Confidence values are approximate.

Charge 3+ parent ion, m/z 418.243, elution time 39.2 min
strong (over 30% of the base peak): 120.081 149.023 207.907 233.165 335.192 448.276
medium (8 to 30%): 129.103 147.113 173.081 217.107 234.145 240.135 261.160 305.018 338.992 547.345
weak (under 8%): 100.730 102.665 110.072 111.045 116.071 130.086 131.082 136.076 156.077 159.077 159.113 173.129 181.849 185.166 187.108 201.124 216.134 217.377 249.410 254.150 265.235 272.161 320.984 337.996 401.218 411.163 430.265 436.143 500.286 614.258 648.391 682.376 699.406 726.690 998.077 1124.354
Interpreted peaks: {"y1": 147.113, "y2": 234.145, "y3": 335.192, "y4": 448.276, "y5": 547.345, "y6": 648.391, "b2": 261.160, "y1-H2O": 129.103, "y1-NH3": 130.086, "y2-H2O": 216.134, "y4-H2O": 430.265, "b4-H2O": 401.218, "b5-H2O": 500.286, "a2": 233.165, "internal AS-CO": 131.082, "internal AS": 159.077, "internal SV-CO": 159.113, "internal TV-CO": 173.129, "internal SV": 187.108, "internal TV": 201.124, "internal LAS-H2O": 254.150, "internal LAS": 272.161, "immonium F": 120.081}
Match: FLASVSTVLTSK
Confidence: fairly confident
Competing matches: FIASVSTVLTSK, doubtful
I/L variants: identical fragment masses.
Modified residues: none; Monoisotopic mass: 1251.7075 Da; Explained intensity: 62%; Bonds covered: 7 of 11; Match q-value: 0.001; Residues the ladder does not order: F1-L2, A3-S6

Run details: The sample comes from Mus musculus. Recorded for this sample: material: recombinant PPP2R1A protein; treatment: 893-diazirine UV crosslinking; dose: 10 µM probe. Digestion: trypsin. The fragmentation method was HCD, and the measurements were made on Q Exactive HF.